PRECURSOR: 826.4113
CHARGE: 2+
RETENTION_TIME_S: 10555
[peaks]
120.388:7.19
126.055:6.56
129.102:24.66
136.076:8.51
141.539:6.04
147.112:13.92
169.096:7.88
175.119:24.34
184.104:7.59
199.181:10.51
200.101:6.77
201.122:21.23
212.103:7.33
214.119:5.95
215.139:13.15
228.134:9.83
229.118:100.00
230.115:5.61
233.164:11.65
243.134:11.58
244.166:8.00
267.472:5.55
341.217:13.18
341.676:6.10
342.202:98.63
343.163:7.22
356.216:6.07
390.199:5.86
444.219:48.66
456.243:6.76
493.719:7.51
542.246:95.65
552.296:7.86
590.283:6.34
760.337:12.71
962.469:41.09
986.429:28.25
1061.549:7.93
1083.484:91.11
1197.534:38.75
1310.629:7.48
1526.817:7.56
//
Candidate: VEIINPPEGC(+57.02)VPGDR [secure]
Mods: carbamidomethylation on C10; Formula: C70H114N20O24S; Theoretical neutral mass: 1650.8036 Da; Bonds covered: 8 of 14; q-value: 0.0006; Neutral mass: 1650.808 Da
Assignments:
y1: 175.119
y4: 444.219
y7: 760.337
y9: 986.429
y9²⁺: 493.719
y10: 1083.484
y10²⁺: 542.246
y11: 1197.534
b2: 229.118
b3: 342.202
b5-NH3: 552.296
a2: 201.122
internal-NP: 212.103
internal-EI-CO: 215.139
internal-IN: 228.134
internal-EI: 243.134
internal-IIN: 341.217
internal-EII: 356.216

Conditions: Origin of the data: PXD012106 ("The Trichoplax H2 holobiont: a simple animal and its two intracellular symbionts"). Source species: Trichoplax sp. H2. Conditions of this sample: material: whole animals. enzyme=trypsin. Fragmentation was carried out by HCD, with Q Exactive as the instrument.